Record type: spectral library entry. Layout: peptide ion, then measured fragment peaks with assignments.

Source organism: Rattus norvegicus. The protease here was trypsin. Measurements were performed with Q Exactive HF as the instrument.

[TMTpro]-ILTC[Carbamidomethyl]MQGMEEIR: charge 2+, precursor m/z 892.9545
110.07 / 5
120.08 / 3
136.08 / 2
158.09 / 2 y1-NH3
175.12 / 9 y1
230.17 / 5
233.18 / 2
259.10 / 1
271.17 / 2 y2-NH3
288.20 / 10 y2
305.21 / 7 intact tag
323.23 / 4
390.30 / 7 a1
417.25 / 3 y3
418.30 / 15 b1
451.32 / 3
491.28 / 7
531.38 / 6 b2
546.36 / 1
588.33 / 5
611.35 / 1
619.37 / 1
632.43 / 3 b3
659.44 / 2
682.39 / 3
734.35 / 4 y6
735.42 / 1
788.48 / 2
792.46 / 4 b4
795.47 / 1
862.41 / 3 y7
923.50 / 3 b5
932.53 / 1
942.48 / 2
993.45 / 3 y8
1051.56 / 4 b6
1081.48 / 1
1090.57 / 1 b7-H2O
1108.58 / 7 b7
1153.48 / 6 y9
1239.63 / 1 b8
1241.67 / 2
1254.53 / 11 y10
1337.58 / 2
1367.61 / 22 y11
1480.70 / 4
1497.71 / 3 b10
1552.73 / 4
1555.74 / 5
1582.75 / 2
1585.76 / 1
1606.74 / 5
1609.76 / 7
1612.76 / 4
1623.77 / 63
1627.78 / 17
1628.78 / 56
1651.76 / 2
1654.77 / 5
1658.78 / 2
1693.88 / 1
1740.88 / 1
1766.89 / 4
1784.90 / 100 precursor
Assignment confidence: 99%